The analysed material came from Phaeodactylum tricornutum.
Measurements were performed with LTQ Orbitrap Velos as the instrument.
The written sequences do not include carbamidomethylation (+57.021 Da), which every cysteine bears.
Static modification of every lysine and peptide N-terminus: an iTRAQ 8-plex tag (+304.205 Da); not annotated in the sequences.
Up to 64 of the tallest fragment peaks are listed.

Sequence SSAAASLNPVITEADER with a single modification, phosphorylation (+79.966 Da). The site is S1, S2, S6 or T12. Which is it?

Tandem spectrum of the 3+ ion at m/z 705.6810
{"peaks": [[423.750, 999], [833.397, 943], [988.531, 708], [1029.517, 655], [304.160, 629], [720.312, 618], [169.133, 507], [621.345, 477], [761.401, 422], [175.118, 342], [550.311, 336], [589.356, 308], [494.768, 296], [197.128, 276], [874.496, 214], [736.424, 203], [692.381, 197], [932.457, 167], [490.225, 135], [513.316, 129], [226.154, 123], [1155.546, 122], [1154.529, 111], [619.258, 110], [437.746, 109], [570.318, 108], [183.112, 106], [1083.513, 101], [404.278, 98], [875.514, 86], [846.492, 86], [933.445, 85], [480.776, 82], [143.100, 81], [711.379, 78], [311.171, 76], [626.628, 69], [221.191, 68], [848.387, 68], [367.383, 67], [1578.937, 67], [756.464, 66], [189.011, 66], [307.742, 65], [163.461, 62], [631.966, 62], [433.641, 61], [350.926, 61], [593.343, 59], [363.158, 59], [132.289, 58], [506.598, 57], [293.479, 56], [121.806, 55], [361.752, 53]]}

The site of modification is S6; the peptide is SSAAAS(+79.97)LNPVITEADER. Placement on S6 fits b3 at 550.311, b4 at 621.345 and b5 at 692.381; placement on S2 does not. The fragment evidence, b3 at 550.311, b4 at 621.345 and b5 at 692.381, agrees with S6 but not with S1. The fragment evidence, y6 at 720.312, y7 at 833.397 and y9 at 1029.517, agrees with S6 but not with T12.

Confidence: 0.99
Matched peaks:
833.397  y7
988.531  b8-H3PO4
1029.517  y9
304.160  y2
720.312  y6
169.133  internal PV-CO
621.345  b4
761.401  b6-H3PO4
175.118  y1
550.311  b3
197.128  internal PV
874.496  b7-H3PO4
692.381  b5
932.457  y8
490.225  y4
619.258  y5
933.445  y8 M+1
311.171  internal NPV